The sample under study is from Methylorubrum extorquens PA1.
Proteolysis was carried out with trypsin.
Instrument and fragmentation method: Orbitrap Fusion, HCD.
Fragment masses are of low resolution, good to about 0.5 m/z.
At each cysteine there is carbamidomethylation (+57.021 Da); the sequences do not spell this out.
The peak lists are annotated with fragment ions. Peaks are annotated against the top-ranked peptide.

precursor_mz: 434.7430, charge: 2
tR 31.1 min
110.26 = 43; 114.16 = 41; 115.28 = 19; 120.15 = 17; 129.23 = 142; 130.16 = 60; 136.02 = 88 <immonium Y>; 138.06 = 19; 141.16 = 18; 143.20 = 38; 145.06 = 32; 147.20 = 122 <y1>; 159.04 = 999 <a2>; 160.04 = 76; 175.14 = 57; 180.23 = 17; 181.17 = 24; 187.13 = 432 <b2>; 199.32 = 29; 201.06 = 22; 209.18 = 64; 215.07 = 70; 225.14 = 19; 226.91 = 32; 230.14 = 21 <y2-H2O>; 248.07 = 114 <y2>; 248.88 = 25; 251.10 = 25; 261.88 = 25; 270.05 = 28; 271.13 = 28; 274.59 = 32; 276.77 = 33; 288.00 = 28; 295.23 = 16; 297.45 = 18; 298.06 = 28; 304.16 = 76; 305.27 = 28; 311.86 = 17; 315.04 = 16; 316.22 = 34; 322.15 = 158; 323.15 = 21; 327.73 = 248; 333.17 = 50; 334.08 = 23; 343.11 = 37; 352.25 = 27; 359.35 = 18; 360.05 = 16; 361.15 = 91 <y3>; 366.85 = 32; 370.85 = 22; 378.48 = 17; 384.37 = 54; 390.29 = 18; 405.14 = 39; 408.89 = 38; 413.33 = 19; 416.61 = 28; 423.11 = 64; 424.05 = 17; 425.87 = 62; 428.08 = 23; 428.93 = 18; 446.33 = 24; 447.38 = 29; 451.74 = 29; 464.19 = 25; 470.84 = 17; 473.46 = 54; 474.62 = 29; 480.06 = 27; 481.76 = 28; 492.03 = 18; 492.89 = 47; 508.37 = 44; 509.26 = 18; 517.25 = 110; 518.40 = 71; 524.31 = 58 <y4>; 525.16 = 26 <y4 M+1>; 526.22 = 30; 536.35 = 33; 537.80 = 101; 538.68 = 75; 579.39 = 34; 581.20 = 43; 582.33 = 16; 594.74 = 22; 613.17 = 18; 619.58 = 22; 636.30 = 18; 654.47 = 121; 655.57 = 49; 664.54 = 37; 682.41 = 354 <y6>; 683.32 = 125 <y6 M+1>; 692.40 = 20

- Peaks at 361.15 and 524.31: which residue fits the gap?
  Measured gap 163.16 versus residue mass 163.06: a match to tyrosine (Y).

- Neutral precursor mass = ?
  Multiplying (m/z − 1.00728) by 2 gives a neutral mass of 867.471 Da.

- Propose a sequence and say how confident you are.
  {"SVTGYLTK": 0.99}

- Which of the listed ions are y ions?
  y1, y2, y3, y4 and y6.

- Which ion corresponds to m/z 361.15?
  The m/z 361.15 peak is y3, meaning the last 3 residues (LTK), charge 1+.